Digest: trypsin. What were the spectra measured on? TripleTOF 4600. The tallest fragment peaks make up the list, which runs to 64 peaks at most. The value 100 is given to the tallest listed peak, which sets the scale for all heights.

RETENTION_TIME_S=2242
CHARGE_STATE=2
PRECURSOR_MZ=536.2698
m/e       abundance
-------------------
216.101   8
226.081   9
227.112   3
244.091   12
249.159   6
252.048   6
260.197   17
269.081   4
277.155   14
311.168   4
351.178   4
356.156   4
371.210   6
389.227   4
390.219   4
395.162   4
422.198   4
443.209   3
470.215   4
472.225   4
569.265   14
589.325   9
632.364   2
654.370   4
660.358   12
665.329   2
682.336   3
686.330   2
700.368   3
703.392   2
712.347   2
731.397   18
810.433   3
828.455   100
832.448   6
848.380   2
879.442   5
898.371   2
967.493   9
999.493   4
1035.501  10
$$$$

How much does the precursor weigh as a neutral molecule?
Result 1070.525 Da; calc: (m/z − 1.00728) × 2.

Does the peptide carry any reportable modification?
The answer is no.

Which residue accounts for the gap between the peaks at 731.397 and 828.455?
The spacing of 97.058 matches proline (P), whose residue mass is 97.053.

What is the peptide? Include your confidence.
1. NEPAAAEELK - high, 99%

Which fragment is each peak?
a2+ at 216.10, b2-H2O+ at 226.08, b2+ at 244.09, y2+ at 260.20, b4-NH3+ at 395.16, y5+ at 589.33, y6+ at 660.36, y7+ at 731.40, y8-H2O+ at 810.43, y8+ at 828.46

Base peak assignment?
mz=828.455; ion=y8+; description=the last 8 residues (PAAAEELK), charge 1+